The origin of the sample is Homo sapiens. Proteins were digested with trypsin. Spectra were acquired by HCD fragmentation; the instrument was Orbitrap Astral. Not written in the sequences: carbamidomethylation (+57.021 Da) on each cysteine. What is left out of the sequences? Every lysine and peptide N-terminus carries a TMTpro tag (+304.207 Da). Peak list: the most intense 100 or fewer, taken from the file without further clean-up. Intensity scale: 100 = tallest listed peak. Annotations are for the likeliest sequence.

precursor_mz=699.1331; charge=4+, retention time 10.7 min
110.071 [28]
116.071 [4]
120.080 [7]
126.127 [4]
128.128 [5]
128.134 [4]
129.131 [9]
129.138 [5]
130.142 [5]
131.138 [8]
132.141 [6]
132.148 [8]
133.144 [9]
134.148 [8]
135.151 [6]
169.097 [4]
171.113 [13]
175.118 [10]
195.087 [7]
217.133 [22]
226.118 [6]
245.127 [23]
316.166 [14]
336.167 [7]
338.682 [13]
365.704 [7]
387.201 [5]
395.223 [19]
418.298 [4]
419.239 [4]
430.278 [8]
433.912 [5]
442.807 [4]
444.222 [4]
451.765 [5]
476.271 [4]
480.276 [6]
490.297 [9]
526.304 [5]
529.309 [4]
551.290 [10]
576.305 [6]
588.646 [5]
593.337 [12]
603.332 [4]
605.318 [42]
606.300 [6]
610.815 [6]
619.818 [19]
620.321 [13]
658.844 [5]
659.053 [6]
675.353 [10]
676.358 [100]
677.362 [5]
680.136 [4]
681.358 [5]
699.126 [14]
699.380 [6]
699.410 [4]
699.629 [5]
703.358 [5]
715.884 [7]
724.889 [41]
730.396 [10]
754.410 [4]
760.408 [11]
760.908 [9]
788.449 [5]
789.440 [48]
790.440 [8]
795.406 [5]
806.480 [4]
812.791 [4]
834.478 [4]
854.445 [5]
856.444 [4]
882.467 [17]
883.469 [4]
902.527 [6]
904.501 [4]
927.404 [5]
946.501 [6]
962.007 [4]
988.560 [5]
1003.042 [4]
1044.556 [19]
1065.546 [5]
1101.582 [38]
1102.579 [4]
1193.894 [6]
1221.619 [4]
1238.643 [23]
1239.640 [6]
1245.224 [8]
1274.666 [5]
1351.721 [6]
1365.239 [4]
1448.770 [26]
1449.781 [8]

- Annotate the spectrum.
  imm(H) (110.07) | imm(F) (120.08) | reporter ion (126.13) | reporter ion (128.13) | reporter ion (128.13) | reporter ion (129.13) | reporter ion (129.14) | reporter ion (130.14) | reporter ion (131.14) | reporter ion (132.14) | reporter ion (132.15) | reporter ion (133.14) | reporter ion (134.15) | reporter ion (135.15) | internal-AP (169.10) | internal-LG (171.11) | y1 (175.12) | internal-HG (195.09) | internal-PF-CO (217.13) | internal-GAP (226.12) | internal-PF (245.13) | internal-APF (316.17) | y6^2 (365.70) | internal-APFA (387.20) | internal-APLH (419.24) | y4 (430.28) | b3 (490.30) | internal-PFAPL (526.30) | y11^2 (551.29) | y5-NH3 (576.31) | y17^3 (588.65) | y5 (593.34) | b4 (605.32) | y12-H2O^2 (610.82) | y12^2 (619.82) | y12^2 M+1 (620.32) | b5 (676.36) | b5 M+1 (677.36) | y14-H2O^2 (715.88) | y14^2 (724.89) | y6 (730.40) | y15^2 (760.41) | y15^2 M+1 (760.91) | b6 (789.44) | b6 M+1 (790.44) | y17^2 (882.47) | b7 (902.53) | y19^2 (946.50) | y20^2 (1003.04) | y10 (1044.56) | y11 (1101.58) | y11 M+1 (1102.58) | y12-NH3 (1221.62) | y12 (1238.64) | y12 M+1 (1239.64) | b24^2 (1274.67) | y13 (1351.72) | y14 (1448.77) | y14 M+1 (1449.78)

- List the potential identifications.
  GGADALLGAPFAPLHGGGSLHYALAR (99%)

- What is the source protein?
  Neurofilament heavy polypeptide (NEFH, P12036), residues 5 to 30.

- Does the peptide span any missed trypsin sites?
  It has none.

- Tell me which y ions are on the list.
  y1, y4, y5, y6, y10, y11, y12, y13, y14, y15, y17, y19 and y20.

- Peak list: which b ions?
  b3, b4, b5, b6, b7 and b24.